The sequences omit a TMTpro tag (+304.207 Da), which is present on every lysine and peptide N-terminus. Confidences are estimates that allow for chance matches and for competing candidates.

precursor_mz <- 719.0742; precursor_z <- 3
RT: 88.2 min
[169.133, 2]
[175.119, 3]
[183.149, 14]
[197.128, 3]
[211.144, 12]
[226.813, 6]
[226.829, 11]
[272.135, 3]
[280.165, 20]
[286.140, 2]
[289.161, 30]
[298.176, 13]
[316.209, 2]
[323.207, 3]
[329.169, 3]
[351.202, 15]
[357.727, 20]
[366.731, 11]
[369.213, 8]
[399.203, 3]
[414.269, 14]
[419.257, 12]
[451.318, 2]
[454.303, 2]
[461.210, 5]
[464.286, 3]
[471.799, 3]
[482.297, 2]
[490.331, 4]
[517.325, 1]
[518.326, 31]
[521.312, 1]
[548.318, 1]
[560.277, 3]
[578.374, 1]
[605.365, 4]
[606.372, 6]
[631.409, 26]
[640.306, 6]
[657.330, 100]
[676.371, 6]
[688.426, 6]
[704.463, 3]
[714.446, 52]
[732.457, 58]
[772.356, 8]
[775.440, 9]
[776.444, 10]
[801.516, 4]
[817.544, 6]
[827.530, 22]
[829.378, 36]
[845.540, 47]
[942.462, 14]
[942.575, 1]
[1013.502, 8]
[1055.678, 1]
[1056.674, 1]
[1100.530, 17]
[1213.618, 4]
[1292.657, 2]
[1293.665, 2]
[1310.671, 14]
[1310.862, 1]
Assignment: NVLTIPLSALGDPVGDNR
Estimated confidence: 0.99
Chemical formula: C88[13C]7H160N24[15N]2O30
Theoretical neutral mass: 2154.1969 Da
Precursor mass error: +1.8 ppm
Intensity explained: 80%
Bonds covered: 16 of 17
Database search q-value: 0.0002
Stretches of unproven order: G15-D16
Fragment assignments: {"175.119": "y1", "289.161": "y2", "461.210": "y4", "560.277": "y5", "657.330": "y6", "329.169": "y6++", "772.356": "y7", "829.378": "y8", "942.462": "y9", "1013.502": "y10", "1100.530": "y11", "1213.618": "y12", "1310.671": "y13", "419.257": "b1", "518.326": "b2", "631.409": "b3", "732.457": "b4", "845.540": "b5", "1055.678": "b7", "272.135": "y2-NH3", "640.306": "y6-NH3", "1292.657": "y13-H2O", "714.446": "b4-H2O", "827.530": "b5-H2O", "490.331": "a2", "704.463": "a4", "817.544": "a5", "169.133": "int. PV-CO", "183.149": "int. IP-CO", "197.128": "int. PV", "211.144": "int. IP", "280.165": "int. PLS-H2O", "286.140": "int. LGD", "298.176": "int. PLS", "369.213": "int. PLSA", "482.297": "int. PLSAL", "1056.674": "b7 iso1", "1293.665": "y13-H2O iso1"}

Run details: Digest: trypsin. These spectra were measured on Orbitrap Fusion Lumos.